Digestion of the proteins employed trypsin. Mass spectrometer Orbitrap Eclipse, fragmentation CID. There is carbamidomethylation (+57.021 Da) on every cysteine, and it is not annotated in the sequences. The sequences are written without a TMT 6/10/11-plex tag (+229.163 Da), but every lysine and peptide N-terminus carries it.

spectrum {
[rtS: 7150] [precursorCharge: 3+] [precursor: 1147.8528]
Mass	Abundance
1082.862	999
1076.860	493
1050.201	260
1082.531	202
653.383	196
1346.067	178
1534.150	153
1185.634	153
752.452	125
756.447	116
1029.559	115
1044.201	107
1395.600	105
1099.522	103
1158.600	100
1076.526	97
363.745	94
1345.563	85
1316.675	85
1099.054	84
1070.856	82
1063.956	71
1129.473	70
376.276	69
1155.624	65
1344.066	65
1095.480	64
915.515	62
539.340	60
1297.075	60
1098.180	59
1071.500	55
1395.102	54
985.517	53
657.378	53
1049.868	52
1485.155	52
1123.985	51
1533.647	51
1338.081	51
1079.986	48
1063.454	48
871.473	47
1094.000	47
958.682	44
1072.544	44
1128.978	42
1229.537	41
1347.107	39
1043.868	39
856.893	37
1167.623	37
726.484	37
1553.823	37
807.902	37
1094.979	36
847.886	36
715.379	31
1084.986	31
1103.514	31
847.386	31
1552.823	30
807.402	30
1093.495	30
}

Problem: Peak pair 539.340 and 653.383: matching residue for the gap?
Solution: The match is asparagine (N): gap 114.043, residue mass 114.043.

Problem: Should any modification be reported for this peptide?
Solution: Yes, the peptide carries phosphorylation on S11.

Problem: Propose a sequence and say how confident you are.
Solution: EANIVDNSIMS[Phospho]NNENDDVENYVNYK
Assignment confidence: 99%

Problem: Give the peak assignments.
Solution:
376.276 → y1
539.340 → y2
653.383 → y3
657.378 → b4
752.452 → y4
756.447 → b5
871.473 → b6
915.515 → y5
985.517 → b7
1029.559 → y6
1063.454 → y15++
1063.956 → y15++ M+1
1072.544 → b8
1079.986 → y16-H3PO4++
1128.978 → y16++
1129.473 → y16++ M+1
1158.600 → y7
1167.623 → b9-H2O
1185.634 → b9
1316.675 → b10

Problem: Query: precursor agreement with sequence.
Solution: The calculated m/z is 1147.8568, so the error is -3.5 ppm.

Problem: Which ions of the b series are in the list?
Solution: b4, b5, b6, b7, b8, b9 and b10.